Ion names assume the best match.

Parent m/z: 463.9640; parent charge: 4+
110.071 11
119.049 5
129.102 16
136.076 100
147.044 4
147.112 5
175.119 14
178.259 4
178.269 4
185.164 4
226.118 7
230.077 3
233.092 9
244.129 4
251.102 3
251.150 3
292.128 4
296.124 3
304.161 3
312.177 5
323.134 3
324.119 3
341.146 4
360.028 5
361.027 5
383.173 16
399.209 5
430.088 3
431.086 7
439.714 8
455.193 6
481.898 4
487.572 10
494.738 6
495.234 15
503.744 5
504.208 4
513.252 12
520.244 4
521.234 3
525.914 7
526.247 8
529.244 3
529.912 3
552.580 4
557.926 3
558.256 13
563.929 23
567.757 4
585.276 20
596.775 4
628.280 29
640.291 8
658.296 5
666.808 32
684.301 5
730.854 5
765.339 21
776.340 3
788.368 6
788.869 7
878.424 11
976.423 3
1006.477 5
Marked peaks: y1 +R at 175.119, y2 +H at 312.177, y3 +S at 399.209, y4 +N at 513.252, y5 +D at 628.280, y6 +H at 765.339, y6^2+ at 383.173, y7 +L at 878.424, y7^2+ at 439.714, y8 +Q at 1006.477, y8^2+ at 503.744, y9^2+ +Y at 585.276, y10^2+ +Y at 666.808, y11^2+ +K at 730.854, y11^3+ at 487.572, y12^2+ +D at 788.368, y12^3+ at 525.914, y13^3+ +N at 563.929, b4 at 521.234, b5 +Y at 684.301, y8-H2O^2+ at 494.738, y10-NH3^2+ at 658.296, b4-NH3 at 504.208, ND internal at 230.077, DK internal at 244.129, LH internal at 251.150, YQ internal at 292.128, YYQ internal at 455.193, H immonium at 110.071, Y immonium at 136.076, y12^3+ M+1 at 526.247, y12^2+ M+1 at 788.869
Top hit: YNDKYYQLHDNSHR, 0.99
Molecular formula: C81H113N25O26
Theoretical neutral mass: 1851.8289 Da
Mass error: -1.1 ppm
Observed mass: 1851.827 Da
Order not fixed by the main ion series: none

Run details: The sample was sourced from Saccharomyces cerevisiae. Conditions of this sample: material: recombinant full-length Sgo1 with condensin holo-complex; treatment: BS3 crosslinking; extract: gel band, GluC then trypsin digest. Digestion of the proteins employed trypsin. Instrument for these spectra: Orbitrap Fusion Lumos.